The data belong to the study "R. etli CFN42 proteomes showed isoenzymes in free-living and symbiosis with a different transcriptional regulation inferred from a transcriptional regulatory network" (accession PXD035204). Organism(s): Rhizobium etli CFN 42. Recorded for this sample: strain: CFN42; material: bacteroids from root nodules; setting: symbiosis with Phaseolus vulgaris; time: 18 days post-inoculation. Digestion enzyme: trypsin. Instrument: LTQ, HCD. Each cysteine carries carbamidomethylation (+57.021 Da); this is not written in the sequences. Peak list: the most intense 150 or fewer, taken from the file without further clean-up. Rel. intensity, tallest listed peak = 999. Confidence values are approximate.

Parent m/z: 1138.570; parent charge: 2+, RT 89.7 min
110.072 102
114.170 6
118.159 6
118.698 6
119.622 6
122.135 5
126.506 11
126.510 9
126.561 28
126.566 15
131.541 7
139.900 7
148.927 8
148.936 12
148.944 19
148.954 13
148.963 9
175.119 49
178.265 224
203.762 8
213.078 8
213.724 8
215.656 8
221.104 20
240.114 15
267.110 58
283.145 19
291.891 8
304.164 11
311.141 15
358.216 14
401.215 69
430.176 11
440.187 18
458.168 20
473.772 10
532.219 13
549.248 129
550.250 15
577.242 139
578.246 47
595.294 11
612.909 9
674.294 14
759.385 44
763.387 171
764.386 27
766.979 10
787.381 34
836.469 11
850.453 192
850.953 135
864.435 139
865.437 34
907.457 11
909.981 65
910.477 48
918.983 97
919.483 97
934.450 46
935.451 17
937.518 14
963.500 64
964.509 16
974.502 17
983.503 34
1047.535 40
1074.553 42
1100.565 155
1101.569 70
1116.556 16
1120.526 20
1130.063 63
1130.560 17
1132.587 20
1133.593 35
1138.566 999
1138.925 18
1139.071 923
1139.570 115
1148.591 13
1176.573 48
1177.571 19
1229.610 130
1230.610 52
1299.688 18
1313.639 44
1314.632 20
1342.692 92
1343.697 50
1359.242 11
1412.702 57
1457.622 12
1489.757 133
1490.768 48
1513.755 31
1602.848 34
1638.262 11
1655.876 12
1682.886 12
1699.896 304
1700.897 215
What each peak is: y1 +R 175.119; y2 +E 304.164; y3 +P 401.215; y5 +GH 595.294; y7 +PA 763.387; y8 +T 864.435; y9 +V 963.500; y10 +H 1100.565; y11 +E 1229.610; y12 +L 1342.692; y13 +F 1489.757; y14 +I 1602.848; y15 +P 1699.896; y15^2 850.453; y16^2 +H 918.983; y17^2 +E 983.503; b2 +FY 311.141; b3 +E 440.187; b4 +H 577.242; b5 +P 674.294; b6 +I 787.381; b7 +F 934.450; b8 +L 1047.535; b9 +E 1176.573; b10 +H 1313.639; b11 +V 1412.702; b12 +T 1513.755; y15-17 1682.886; y16-18^2 909.981; y17-18^2 974.502; a2 283.145; a4 549.248; a6 759.385; precursor-17^2 1130.063; precursor^2 1138.566; internal EH 267.110; internal PIF 358.216; internal YEH 430.176; imm(H) 110.072; a4 M+1 550.250; b4 M+1 578.246; y7 M+1 764.386; y15^2 M+1 850.953; y8 M+1 865.437; y16-18^2 M+1 910.477; y16^2 M+1 919.483; b7 M+1 935.451; y9 M+1 964.509; y10 M+1 1101.569; precursor-17^2 M+1 1130.560; precursor^2 M+1 1139.071; precursor^2 M+2 1139.570; b9 M+1 1177.571; y11 M+1 1230.610; b10 M+1 1314.632; y12 M+1 1343.697; y13 M+1 1490.768; y15 M+1 1700.897
Best hit: FYEHPIFLEHVTPAGHPER
ID confidence: almost certain, 99%
Close rivals: n/a
Mods: none; Molecular formula: C107H150N28O28; Explained intensity: 88%; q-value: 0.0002; From protein: Probable deacetylase protein (RHE_CH00917, Q2KBQ8); Protein's organism: Rhizobium etli; Measured neutral mass: 2275.125 Da